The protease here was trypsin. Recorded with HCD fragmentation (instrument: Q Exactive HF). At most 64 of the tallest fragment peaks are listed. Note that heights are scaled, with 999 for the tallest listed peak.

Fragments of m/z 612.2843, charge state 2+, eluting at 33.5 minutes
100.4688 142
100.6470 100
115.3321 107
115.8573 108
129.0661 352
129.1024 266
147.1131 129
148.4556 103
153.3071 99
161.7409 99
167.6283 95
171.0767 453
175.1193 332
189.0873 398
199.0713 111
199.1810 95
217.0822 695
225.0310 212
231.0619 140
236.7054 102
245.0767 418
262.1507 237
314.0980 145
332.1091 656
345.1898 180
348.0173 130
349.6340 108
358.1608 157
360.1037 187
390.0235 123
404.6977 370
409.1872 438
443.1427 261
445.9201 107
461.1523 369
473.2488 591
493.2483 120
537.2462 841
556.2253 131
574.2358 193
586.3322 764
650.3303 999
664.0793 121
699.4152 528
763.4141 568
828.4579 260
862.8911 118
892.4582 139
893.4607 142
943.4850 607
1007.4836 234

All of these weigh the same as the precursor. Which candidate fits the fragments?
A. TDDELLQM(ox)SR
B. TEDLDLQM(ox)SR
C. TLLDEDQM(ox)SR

Choice A, TDDELLQM(ox)SR.

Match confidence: 99%
Assigned peaks: {"175.12": "y1", "189.09": "a2", "199.07": "b2-H2O", "217.08": "b2", "231.06": "int. DD", "245.08": "int. DE", "262.15": "y2", "314.10": "b3-H2O", "332.11": "b3", "345.19": "y3-CH4SO", "358.16": "int. DEL", "360.10": "int. DDE", "409.19": "y3", "443.14": "b4-H2O", "461.15": "b4", "473.25": "y4-CH4SO", "537.25": "y4", "556.23": "b5-H2O", "574.24": "b5", "586.33": "y5-CH4SO", "650.33": "y5", "699.42": "y6-CH4SO", "763.41": "y6", "828.46": "y7-CH4SO", "892.46": "y7", "893.46": "y7+i", "943.49": "y8-CH4SO", "1007.48": "y8"}